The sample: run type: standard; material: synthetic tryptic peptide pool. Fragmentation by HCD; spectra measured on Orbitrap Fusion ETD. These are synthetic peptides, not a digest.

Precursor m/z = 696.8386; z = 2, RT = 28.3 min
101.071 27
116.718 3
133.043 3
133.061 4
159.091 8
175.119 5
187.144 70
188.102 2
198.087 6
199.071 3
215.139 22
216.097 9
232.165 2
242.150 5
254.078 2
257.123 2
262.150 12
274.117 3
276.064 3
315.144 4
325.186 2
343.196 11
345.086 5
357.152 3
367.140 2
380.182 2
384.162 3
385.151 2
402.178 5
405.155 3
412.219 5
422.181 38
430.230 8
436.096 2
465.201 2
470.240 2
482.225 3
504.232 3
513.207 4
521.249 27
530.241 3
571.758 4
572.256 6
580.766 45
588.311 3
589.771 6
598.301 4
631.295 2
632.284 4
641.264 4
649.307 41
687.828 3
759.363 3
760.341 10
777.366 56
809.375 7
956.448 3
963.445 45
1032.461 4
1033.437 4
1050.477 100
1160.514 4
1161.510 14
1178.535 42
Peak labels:
175.119,y(1)
262.150,y(2)
422.181,y(3)
521.249,y(4)
649.307,y(5)
777.366,y(6)
963.445,y(7)
482.225,y(7)++
1050.477,y(8)
1178.535,y(9)
589.771,y(9)++
215.139,b(2)
343.196,b(3)
430.230,b(4)
405.155,y(3)-NH3
631.295,y(5)-H2O
632.284,y(5)-NH3
759.363,y(6)-H2O
760.341,y(6)-NH3
380.182,y(6)-H2O++
1032.461,y(8)-H2O
1161.510,y(9)-NH3
580.766,y(9)-H2O++
325.186,b(3)-H2O
412.219,b(4)-H2O
598.301,b(5)-H2O
187.144,a(2)
687.828,parent-H2O++
188.102,internal QS-CO
198.087,internal QS-H2O
216.097,internal QS
242.150,internal LQ
257.123,internal QQ
274.117,internal SW
315.144,internal WQ
384.162,internal QSW-H2O
402.178,internal QSW
530.241,internal QSWQ
101.071,imm Q
133.043,imm C(cam)
159.091,imm W
Top hit: TLQSWQQVC[Carbamidomethyl]SR
Reliability: firm
Backbone bonds with an ion: 9 of 10; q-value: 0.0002; Neutral mass: 1391.663 Da